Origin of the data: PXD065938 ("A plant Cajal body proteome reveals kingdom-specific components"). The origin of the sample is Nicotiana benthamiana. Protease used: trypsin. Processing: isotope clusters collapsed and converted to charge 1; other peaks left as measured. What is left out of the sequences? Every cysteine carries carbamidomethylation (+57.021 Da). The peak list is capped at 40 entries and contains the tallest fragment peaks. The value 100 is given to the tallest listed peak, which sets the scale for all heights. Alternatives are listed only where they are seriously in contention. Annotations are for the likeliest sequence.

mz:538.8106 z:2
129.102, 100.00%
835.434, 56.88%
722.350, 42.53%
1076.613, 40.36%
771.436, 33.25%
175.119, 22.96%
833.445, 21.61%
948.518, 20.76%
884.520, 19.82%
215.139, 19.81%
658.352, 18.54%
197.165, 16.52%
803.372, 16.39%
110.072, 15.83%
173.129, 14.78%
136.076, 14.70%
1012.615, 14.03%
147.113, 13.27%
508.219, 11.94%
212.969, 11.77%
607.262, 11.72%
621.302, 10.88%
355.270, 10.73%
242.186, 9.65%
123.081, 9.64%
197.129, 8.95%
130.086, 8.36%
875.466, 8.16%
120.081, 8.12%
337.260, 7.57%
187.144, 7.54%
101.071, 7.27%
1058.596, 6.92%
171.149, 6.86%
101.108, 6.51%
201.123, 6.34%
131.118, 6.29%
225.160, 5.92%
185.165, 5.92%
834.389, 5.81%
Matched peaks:
  175.119 y1 +R
  508.219 y4 +AM(ox)D
  621.302 y5 +L
  722.350 y6 +T
  835.434 y7 +I
  948.518 y8 +L
  242.186 b2 +KL
  355.270 b3 +I
  658.352 y6-CH4SO
  771.436 y7-CH4SO
  884.520 y8-CH4SO
  225.160 b2-NH3
  337.260 b3-H2O
  101.108 a1
  1076.613 precursor
Match: KLITLAM(ox)DR
Match probability: 99%
PTMs: oxidation on M7; Chemical formula: C46H85N13O14S; Theoretical neutral mass: 1075.6060 Da; Error: +0.6 ppm; Intensity explained: 46%; Cleavages seen: 6 of 8; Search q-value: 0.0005; Observed mass: 1075.607 Da